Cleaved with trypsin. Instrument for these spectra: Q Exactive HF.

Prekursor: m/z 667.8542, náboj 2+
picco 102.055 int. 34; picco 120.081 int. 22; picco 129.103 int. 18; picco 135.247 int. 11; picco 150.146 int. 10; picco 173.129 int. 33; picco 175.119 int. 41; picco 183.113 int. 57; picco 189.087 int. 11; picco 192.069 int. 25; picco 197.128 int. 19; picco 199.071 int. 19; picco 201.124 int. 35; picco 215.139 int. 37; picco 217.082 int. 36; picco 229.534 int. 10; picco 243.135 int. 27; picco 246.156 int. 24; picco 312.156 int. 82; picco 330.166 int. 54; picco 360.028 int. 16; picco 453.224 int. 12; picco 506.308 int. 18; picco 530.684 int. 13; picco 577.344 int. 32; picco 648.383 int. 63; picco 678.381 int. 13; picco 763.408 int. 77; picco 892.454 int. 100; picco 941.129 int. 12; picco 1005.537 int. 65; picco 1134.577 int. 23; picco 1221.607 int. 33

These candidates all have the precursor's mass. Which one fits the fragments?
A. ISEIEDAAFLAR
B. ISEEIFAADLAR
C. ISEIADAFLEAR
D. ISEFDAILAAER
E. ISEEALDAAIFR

A

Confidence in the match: 99%
Annotated peaks:
892.454  y8
312.156  b3-H2O
763.408  y7
1005.537  y9
648.383  y6
183.113  b2-H2O
330.166  b3
175.119  y1
215.139  int. EI-CO
217.082  int. SE
201.124  b2
102.055  immonium E
173.129  a2
1221.607  y11
577.344  y5
243.135  int. EI
246.156  y2
1134.577  y10
120.081  immonium F
199.071  int. SE-H2O
506.308  y4
189.087  int. SE-CO